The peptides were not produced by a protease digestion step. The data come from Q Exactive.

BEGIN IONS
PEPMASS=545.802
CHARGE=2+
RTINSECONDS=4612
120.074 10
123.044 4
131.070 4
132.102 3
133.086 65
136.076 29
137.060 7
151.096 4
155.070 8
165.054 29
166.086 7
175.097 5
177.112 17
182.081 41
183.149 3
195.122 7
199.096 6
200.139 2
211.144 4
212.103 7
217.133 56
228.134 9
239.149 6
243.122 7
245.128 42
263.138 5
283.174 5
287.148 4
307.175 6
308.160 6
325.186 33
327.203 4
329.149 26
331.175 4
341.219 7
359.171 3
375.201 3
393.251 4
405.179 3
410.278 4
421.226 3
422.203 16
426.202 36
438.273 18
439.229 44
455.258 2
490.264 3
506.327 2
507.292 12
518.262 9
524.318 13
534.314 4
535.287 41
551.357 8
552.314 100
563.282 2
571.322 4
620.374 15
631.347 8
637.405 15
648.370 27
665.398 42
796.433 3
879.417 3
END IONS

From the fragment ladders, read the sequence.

The precursor ion at m/z 545.802 carries charge 2+, so its neutral mass is 1089.589 Da.

y ions, from the C-terminus, starting at water plus a proton (19.018):
y1 182.081: +163.063 = Y
y2 329.149: +147.068 = F
y3 426.202: +97.053 = P
Beyond the last y ion, up to the whole peptide (MH+): 664.39 = an unassigned stretch

b ions read from the N-terminal end; the starting point is a proton (1.007):
b2 212.103: +211.096 = a gap, perhaps N + P
b3 325.186: +113.083 = L/I
b4 439.229: +114.043 = N
b5 552.314: +113.085 = L/I
b6 665.398: +113.084 = L/I
Step from the final b ion to the whole peptide (MH+ - H2O): 407.19 = an unassigned stretch

These singly charged ions give only part of the sequence: [211.096 Da]LNLLPFY. Each L may be isoleucine.

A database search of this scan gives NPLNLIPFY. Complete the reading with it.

NP accounts for the 211.096 gap (calc. 211.096).
Total: 1089.586 Da calculated, 1089.589 Da from the precursor.

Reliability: 99%
Peaks accounted for: Imm-Y = 136.076, y1 = 182.081, internal PL-CO = 183.149, internal LN-CO = 200.139, internal PL = 211.144, b2 = 212.103, internal PF-CO = 217.133, internal LN = 228.134, internal PF = 245.128, b3-H2O = 307.175, b3-NH3 = 308.160, b3 = 325.186, y2 = 329.149, internal LNL = 341.219, b4-NH3 = 422.203, y3 = 426.202, internal PLNL = 438.273, b4 = 439.229, a5 = 524.318, b5-NH3 = 535.287, internal PLNLI = 551.357, b5 = 552.314, a6 = 637.405, b6-NH3 = 648.370, b6 = 665.398